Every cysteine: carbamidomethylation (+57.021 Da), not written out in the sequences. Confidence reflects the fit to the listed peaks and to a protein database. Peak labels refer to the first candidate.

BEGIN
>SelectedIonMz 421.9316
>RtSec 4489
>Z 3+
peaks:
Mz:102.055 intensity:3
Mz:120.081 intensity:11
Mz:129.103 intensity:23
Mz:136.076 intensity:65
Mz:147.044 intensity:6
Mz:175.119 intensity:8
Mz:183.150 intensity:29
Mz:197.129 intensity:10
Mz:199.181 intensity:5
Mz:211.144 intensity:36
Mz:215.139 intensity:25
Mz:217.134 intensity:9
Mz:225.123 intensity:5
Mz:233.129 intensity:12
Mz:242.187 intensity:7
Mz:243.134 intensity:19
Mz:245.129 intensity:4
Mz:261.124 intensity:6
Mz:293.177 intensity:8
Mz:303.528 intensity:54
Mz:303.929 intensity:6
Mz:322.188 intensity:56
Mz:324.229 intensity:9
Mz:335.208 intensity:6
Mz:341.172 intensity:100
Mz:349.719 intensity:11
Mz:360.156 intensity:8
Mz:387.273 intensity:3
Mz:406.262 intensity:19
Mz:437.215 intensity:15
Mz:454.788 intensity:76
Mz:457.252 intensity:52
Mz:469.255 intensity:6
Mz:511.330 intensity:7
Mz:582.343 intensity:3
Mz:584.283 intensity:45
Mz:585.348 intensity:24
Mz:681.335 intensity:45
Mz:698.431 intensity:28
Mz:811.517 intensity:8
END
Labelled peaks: 175.119 y1; 457.252 y4; 585.348 y5; 293.177 y5^2; 698.431 y6; 349.719 y6^2; 811.517 y7; 406.262 y7^2; 454.788 y8^2; 303.528 y8^3; 511.330 y9^2; 243.134 b2; 225.123 b2-H2O; 102.055 a1; 215.139 a2; 324.229 int(LLP)
Peptide call: ELLPLIKPQGR, probability 0.99
Elemental formula: C58H102N16O15
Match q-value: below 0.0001
Source protein: Carbonyl reductase [NADPH] 1 (Cbr1, P48758)
Species: Mus musculus
Measured neutral mass: 1262.773 Da
Order not fixed by the main ion series: E1-L2, P8-G10

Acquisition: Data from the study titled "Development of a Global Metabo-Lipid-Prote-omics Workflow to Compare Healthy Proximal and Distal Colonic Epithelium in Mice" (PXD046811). The biological source of the sample is Mus musculus. Experimental condition: genotype: wild type; health: healthy. For digestion, trypsin was used. For these measurements the instrument was Q Exactive HF-X and fragmentation was done by HCD.